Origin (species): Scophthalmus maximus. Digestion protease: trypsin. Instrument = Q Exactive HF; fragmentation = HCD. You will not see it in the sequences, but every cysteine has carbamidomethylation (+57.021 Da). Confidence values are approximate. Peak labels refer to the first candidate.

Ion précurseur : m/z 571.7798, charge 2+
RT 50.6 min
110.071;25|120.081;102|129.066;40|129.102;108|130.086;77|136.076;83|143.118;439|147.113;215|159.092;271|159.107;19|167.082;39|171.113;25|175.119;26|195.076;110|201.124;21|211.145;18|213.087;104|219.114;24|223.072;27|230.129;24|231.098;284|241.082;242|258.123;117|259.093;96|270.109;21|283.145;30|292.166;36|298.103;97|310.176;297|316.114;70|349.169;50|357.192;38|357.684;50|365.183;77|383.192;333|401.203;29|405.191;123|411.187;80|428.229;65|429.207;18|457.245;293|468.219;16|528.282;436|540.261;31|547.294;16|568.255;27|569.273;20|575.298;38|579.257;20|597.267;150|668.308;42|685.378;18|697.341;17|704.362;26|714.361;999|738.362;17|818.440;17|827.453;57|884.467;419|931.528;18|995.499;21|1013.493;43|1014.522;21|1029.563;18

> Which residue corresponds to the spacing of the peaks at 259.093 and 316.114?
The interval measures 57.021 and matches glycine (G), residue mass 57.021.

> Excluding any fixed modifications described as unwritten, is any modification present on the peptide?
No modifications to list.

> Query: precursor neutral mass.
With 1.00728 as the proton mass, (m/z − 1.00728) × 2 = 1141.545 Da.

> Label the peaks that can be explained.
147.113 is y1, 310.176 is y2, 457.245 is y3, 528.282 is y4, 714.361 is y5, 357.684 is y5++, 884.467 is y7, 259.093 is b2, 316.114 is b3, 129.102 is y1-H2O, 130.086 is y1-NH3, 292.166 is y2-H2O, 697.341 is y5-NH3, 349.169 is y5-NH3++, 995.499 is y8-H2O, 241.082 is b2-H2O, 298.103 is b3-H2O, 411.187 is b4-H2O, 597.267 is b5-H2O, 668.308 is b6-H2O, 231.098 is a2, 143.118 is GI-CO internal, 171.113 is GI internal, 219.114 is AF internal, 230.129 is WA-CO internal, 258.123 is WA internal, 357.192 is GIW internal, 405.191 is WAF internal, 428.229 is GIWA internal, 568.255 is WAFY internal, 120.081 is F immonium, 136.076 is Y immonium, 159.092 is W immonium

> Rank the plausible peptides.
EEGIWAFYK 99%